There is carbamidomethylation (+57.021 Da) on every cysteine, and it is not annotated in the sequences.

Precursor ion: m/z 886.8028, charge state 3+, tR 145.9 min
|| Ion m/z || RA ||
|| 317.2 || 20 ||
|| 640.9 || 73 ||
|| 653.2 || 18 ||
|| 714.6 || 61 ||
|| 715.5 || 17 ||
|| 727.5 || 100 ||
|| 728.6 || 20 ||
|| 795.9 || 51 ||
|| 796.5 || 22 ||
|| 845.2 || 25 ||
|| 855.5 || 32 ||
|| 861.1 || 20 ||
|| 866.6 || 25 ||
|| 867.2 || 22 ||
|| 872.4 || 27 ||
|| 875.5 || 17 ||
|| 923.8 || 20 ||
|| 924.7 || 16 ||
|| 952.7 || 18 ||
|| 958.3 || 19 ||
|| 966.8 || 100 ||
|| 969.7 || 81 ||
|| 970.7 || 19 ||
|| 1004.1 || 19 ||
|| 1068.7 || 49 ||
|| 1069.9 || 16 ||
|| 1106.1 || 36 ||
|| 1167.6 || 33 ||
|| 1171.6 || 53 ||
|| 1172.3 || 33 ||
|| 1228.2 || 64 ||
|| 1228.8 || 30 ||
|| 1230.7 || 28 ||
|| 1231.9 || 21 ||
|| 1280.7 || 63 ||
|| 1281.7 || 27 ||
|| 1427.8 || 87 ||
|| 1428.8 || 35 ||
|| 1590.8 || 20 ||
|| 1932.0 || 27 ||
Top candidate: no peptide assigned

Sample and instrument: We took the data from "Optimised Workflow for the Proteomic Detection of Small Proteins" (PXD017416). Organism(s): Bacillus subtilis subsp. subtilis str. 168. Proteins were cut into peptides with trypsin. These are CID spectra. Expect fragment mass errors of up to 0.5 m/z.